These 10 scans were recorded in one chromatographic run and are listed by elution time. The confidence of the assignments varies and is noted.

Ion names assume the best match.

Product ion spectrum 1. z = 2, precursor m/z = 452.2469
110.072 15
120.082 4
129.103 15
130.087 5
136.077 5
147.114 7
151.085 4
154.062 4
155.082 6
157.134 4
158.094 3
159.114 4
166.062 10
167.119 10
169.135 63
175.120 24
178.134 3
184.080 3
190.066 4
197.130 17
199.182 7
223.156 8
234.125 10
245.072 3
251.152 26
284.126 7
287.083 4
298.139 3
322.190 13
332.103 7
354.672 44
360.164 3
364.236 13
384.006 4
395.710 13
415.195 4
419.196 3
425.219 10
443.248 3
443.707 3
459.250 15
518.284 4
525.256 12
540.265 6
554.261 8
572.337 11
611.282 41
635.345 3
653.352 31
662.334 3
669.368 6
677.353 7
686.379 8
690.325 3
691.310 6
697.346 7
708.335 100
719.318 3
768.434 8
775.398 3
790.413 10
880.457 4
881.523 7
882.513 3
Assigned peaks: {"653.35": "y5", "251.15": "b2", "129.10": "y1-H2O", "110.07": "imm. H", "364.24": "b3", "395.71": "y6²⁺", "790.41": "y6", "223.16": "a2", "147.11": "y1", "540.27": "y4", "130.09": "y1-NH3", "443.25": "precursor-H2O²⁺", "635.35": "y5-H2O", "298.14": "y2"}
What it could be:
1. LHLIEEK with a sodium ion in place of a proton (+21.982 Da); the site is not settled - 85%

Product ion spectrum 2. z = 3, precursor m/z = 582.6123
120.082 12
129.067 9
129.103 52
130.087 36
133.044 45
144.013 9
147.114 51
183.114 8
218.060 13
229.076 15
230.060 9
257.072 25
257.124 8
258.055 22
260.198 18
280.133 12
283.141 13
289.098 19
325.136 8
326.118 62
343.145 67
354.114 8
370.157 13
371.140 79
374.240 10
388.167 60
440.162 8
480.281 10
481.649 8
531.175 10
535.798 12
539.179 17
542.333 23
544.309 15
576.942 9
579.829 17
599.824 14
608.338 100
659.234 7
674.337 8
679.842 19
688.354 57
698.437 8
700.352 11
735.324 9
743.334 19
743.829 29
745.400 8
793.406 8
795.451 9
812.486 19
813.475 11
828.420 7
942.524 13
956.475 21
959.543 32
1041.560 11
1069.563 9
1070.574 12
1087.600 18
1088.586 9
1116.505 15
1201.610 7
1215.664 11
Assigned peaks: {"608.34": "y11²⁺", "371.14": "b3", "343.15": "a3", "688.35": "y12²⁺", "129.10": "y1-H2O", "147.11": "y1", "133.04": "a1", "130.09": "y1-NH3", "959.54": "y8", "743.83": "b13²⁺", "542.33": "y5", "258.06": "b2", "289.10": "C[Carbamidomethyl]GA internal", "812.49": "y7", "679.84": "y12-NH3²⁺", "260.20": "y2", "1087.60": "y9", "579.83": "y10²⁺", "544.31": "y9²⁺", "599.82": "y11-NH3²⁺", "942.52": "y8-NH3", "283.14": "PAN internal", "218.06": "C[Carbamidomethyl]G internal", "1070.57": "y9-NH3", "120.08": "imm. F", "535.80": "y9-NH3²⁺", "1215.66": "y11", "531.18": "b4", "374.24": "y3", "480.28": "y8²⁺", "795.45": "y7-NH3", "735.32": "b13-NH3²⁺", "129.07": "GA internal", "230.06": "a2", "576.94": "precursor-NH3³⁺", "793.41": "y14²⁺", "698.44": "y6", "354.11": "b3-NH3", "659.23": "b6"}
What it could be:
1. C[Carbamidomethyl]N[Ammonia-loss]IC[Carbamidomethyl]GAQFNRPANLK - 75%

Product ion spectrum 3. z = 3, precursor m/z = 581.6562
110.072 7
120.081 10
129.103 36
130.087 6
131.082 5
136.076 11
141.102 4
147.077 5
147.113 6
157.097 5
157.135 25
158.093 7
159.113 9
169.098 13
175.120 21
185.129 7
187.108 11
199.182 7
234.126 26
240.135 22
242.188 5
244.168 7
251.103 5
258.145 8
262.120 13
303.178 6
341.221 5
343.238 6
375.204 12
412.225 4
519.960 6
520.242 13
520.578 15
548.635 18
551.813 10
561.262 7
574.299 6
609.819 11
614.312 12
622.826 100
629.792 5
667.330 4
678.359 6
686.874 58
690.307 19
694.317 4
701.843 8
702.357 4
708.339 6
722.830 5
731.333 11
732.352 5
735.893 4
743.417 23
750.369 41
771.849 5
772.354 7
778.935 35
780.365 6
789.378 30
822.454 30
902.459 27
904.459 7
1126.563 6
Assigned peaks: {"622.83": "y10²⁺", "686.87": "y11²⁺", "778.94": "y13²⁺", "822.45": "y14²⁺", "157.14": "AI-CO internal", "743.42": "y12²⁺", "240.14": "b3-H2O", "175.12": "y1", "548.64": "y14³⁺", "169.10": "b2-H2O", "614.31": "y10-NH3²⁺", "375.20": "FLN internal", "187.11": "b2", "120.08": "imm. F", "159.11": "a2", "258.15": "b3", "158.09": "y1-NH3", "185.13": "AI internal", "678.36": "y11-NH3²⁺", "574.30": "y9²⁺", "242.19": "IK internal"}
What it could be:
1. VSAIKPPREEFLNSR - 99%
Protein's organism: Homo sapiens

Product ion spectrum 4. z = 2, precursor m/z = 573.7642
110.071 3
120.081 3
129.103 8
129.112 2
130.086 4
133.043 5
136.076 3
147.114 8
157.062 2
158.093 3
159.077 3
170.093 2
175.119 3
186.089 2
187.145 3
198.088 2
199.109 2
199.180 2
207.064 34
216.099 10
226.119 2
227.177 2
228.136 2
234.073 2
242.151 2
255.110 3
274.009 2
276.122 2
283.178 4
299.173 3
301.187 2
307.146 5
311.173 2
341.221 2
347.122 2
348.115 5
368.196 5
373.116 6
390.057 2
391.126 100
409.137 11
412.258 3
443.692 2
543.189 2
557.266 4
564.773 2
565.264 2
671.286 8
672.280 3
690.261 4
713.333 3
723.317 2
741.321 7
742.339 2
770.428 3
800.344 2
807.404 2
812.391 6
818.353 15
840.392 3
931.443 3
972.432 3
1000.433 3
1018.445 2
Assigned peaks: {"818.35": "y7", "216.10": "b3", "129.10": "y1-H2O", "671.29": "y6", "147.11": "y1", "741.32": "b8", "307.15": "y2", "133.04": "imm. C(cam)", "130.09": "y1-NH3", "931.44": "y8", "120.08": "imm. F", "972.43": "a10", "840.39": "b9", "1000.43": "b10", "713.33": "a8", "311.17": "b4-H2O", "198.09": "b3-H2O", "723.32": "b8-H2O", "800.34": "y7-H2O"}
What it could be:
1. GGTLFGGEVC[Carbamidomethyl]K and a sodium ion in place of a proton (+21.982 Da), position not fixed by the fragments - 90%
Protein's organism: Homo sapiens

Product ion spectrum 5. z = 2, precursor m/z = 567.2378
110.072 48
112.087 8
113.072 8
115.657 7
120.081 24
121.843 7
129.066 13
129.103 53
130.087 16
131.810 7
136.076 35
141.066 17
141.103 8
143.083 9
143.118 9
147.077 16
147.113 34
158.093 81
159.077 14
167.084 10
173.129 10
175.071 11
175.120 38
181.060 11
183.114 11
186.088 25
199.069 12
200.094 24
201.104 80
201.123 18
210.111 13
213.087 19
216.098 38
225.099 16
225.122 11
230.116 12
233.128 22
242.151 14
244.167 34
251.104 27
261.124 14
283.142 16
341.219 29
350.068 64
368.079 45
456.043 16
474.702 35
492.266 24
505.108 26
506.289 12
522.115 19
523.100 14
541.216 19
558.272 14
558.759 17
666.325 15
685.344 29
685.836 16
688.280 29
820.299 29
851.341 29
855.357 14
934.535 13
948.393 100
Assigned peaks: {"948.39": "y7", "158.09": "a2", "129.10": "y1-H2O", "474.70": "y7²⁺", "136.08": "imm. Y", "147.11": "y1", "688.28": "y5", "851.34": "y6", "186.09": "b2", "120.08": "imm. F", "130.09": "y1-NH3", "283.14": "b3"}
What it could be:
1. NAPYFPC[Carbamidomethyl]DK plus a sodium ion in place of a proton (+21.982 Da), site not determined - 90%
Protein's organism: Homo sapiens

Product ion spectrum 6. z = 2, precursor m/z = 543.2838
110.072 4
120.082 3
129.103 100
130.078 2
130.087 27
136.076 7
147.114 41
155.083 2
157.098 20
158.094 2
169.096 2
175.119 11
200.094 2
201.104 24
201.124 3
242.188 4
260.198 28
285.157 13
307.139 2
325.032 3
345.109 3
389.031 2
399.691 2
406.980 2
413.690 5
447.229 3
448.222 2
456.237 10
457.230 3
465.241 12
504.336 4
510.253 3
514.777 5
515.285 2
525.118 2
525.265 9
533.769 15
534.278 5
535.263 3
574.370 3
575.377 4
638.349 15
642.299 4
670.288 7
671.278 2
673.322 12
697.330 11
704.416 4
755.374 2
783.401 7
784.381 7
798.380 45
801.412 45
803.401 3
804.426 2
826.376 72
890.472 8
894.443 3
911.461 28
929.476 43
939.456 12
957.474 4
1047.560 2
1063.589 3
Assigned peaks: {"129.10": "a2", "826.38": "b7", "801.41": "y6", "798.38": "a7", "929.48": "y7", "147.11": "y1", "260.20": "y2", "911.46": "y7-H2O", "130.09": "y1-NH3", "157.10": "b2", "638.35": "y5", "285.16": "b3", "465.24": "y7²⁺", "939.46": "b8", "456.24": "y7-H2O²⁺", "525.27": "y4", "136.08": "imm. Y", "783.40": "y6-H2O", "784.38": "y6-NH3", "534.28": "precursor-H2O²⁺", "514.78": "y8²⁺", "242.19": "y2-H2O", "448.22": "b4"}
What it could be:
1. GVQYLNEIK with a sodium ion in place of a proton (+21.982 Da); the site is not settled - 90%
Protein's organism: Homo sapiens

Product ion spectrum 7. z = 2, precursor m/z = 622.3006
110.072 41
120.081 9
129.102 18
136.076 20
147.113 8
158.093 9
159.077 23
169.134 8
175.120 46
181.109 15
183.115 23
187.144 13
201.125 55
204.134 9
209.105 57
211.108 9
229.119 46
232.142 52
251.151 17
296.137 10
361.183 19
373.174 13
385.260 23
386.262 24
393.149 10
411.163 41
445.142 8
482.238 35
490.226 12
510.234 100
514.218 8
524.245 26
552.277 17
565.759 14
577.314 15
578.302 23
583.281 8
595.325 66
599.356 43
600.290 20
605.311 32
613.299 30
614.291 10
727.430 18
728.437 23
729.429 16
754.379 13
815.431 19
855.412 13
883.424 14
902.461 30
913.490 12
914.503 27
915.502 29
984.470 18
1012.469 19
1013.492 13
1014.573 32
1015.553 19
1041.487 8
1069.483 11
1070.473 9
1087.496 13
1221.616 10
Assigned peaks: {"232.14": "y2", "175.12": "y1", "613.30": "precursor-H2O²⁺", "1012.47": "b8", "361.18": "y3", "984.47": "a8", "883.42": "b7", "565.76": "y9²⁺", "754.38": "b6", "187.14": "a2", "490.23": "y4", "1069.48": "b9", "120.08": "imm. F", "158.09": "y1-NH3", "1041.49": "a9"}
What it could be:
1. LTQFLEEEGR + a sodium ion in place of a proton (+21.982 Da) (site open) - 90%
Protein's organism: Homo sapiens

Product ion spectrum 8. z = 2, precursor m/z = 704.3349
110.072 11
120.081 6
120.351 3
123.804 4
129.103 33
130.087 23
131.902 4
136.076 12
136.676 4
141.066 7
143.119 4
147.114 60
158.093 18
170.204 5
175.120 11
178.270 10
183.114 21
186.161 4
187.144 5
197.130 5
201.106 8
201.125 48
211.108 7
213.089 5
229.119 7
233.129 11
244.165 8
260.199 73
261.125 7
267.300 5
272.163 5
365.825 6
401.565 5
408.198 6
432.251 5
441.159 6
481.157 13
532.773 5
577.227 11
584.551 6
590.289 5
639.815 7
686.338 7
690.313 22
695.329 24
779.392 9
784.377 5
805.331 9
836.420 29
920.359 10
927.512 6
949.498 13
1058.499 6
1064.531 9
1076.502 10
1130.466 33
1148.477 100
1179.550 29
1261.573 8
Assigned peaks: {"1148.48": "b11", "260.20": "y2", "147.11": "y1", "201.13": "a2", "129.10": "y1-H2O", "1130.47": "b11-H2O", "1179.55": "y11", "836.42": "y8", "695.33": "precursor-H2O²⁺", "130.09": "y1-NH3", "949.50": "y9", "1064.53": "y10", "779.39": "y7", "1261.57": "b12", "211.11": "b2-H2O", "639.82": "y12²⁺", "229.12": "b2", "441.16": "b4-H2O", "590.29": "y11²⁺", "532.77": "y10²⁺", "432.25": "y4"}
What it could be:
1. EVDDLGPEVGDIK and a sodium ion in place of a proton (+21.982 Da), position not fixed by the fragments - 90%
Protein's organism: Homo sapiens

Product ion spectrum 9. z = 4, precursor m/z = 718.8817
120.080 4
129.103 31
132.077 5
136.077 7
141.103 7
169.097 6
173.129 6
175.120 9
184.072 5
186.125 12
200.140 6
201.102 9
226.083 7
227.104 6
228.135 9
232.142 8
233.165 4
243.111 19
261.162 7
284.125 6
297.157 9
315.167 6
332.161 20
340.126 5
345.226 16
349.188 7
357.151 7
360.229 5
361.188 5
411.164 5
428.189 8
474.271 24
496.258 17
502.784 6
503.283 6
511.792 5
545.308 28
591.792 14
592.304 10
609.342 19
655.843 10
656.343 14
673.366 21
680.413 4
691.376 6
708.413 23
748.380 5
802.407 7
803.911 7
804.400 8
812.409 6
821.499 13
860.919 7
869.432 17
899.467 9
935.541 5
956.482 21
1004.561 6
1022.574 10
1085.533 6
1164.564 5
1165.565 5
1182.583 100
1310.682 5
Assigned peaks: {"1182.58": "y11", "545.31": "y5", "474.27": "y4", "708.41": "b5", "956.48": "y9", "673.37": "y6", "332.16": "b2-NH3", "243.11": "NQ internal", "609.34": "b4", "496.26": "b3", "869.43": "y16²⁺", "345.23": "y3", "591.79": "y11²⁺", "656.34": "y6-NH3", "821.50": "b6", "1022.57": "b8", "655.84": "y12²⁺", "228.14": "LN internal", "297.16": "LNS-H2O internal", "899.47": "y8", "175.12": "y1", "428.19": "NQNA internal", "232.14": "y2", "860.92": "y16-NH3²⁺", "802.41": "y7", "349.19": "b2", "357.15": "NQN internal", "803.91": "y15-NH3²⁺", "261.16": "FI internal", "136.08": "imm. Y", "227.10": "PE internal", "200.14": "AK internal", "691.38": "b5-NH3", "1004.56": "b8-H2O", "315.17": "LNS internal", "284.13": "PEG internal", "1085.53": "y10", "503.28": "b8-NH3²⁺", "812.41": "y15²⁺", "502.78": "b8-H2O²⁺", "1165.57": "y11-NH3", "748.38": "y14²⁺", "360.23": "FIV internal", "1164.56": "y11-H2O", "511.79": "b8²⁺", "935.54": "b7", "1310.68": "y12", "233.17": "FI-CO internal", "120.08": "imm. F", "680.41": "a5"}
What it could be:
1. [Carbamidomethyl]-YKFIVLNSLNQNAKPEGPEQAELGR - 70%

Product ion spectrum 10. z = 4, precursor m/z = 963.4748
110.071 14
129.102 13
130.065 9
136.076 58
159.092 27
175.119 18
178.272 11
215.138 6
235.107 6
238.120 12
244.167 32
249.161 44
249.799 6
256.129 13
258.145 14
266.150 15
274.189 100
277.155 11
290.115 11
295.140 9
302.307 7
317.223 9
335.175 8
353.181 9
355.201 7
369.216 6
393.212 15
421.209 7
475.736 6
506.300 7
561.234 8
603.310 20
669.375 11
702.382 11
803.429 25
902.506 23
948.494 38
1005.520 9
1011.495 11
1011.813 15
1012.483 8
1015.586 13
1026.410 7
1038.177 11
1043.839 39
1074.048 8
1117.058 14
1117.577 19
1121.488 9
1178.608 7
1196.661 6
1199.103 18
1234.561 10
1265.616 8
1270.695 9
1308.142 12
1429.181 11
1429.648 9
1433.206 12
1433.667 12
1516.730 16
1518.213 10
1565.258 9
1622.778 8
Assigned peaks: {"274.19": "y2", "136.08": "imm. Y", "249.16": "a2", "1043.84": "y27³⁺", "948.49": "y16²⁺", "803.43": "y6-H2O", "603.31": "b6-H2O", "175.12": "y1", "1516.73": "y26²⁺", "266.15": "PPA internal", "393.21": "a4", "110.07": "imm. H", "258.15": "SGL internal", "1117.06": "y19²⁺", "256.13": "PAS internal", "238.12": "PAS-H2O internal", "277.16": "b2", "1011.50": "y26³⁺", "1565.26": "y27²⁺", "353.18": "PPAS internal", "421.21": "b4", "475.74": "y7²⁺", "235.11": "FS internal"}
What it could be:
1. LYSGLSTPPASYSMYSHLPVSSLLFSDEEFRDVR - 90%
Protein's organism: Homo sapiens

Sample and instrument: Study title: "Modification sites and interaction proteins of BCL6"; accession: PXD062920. Source species: Homo sapiens. The study maps post-translational modification sites of the transcriptional repressor BCL6 and identifies its interacting proteins. BCL6 immunocomplexes were separated by gel, and the BCL6 band was excised and analysed by mass spectrometry. BCL6 immunoprecipitation, gel band excision, in-gel trypsin digestion; LC-MS/MS on Orbitrap Fusion Lumos. Recorded for this sample: material: BCL6 immunocomplex gel band; extract: BCL6 immunoprecipitation, in-gel trypsin digest; treatment: bait: BCL6. The proteins underwent trypsin digestion. How were the spectra acquired? On Orbitrap Fusion Lumos, using HCD.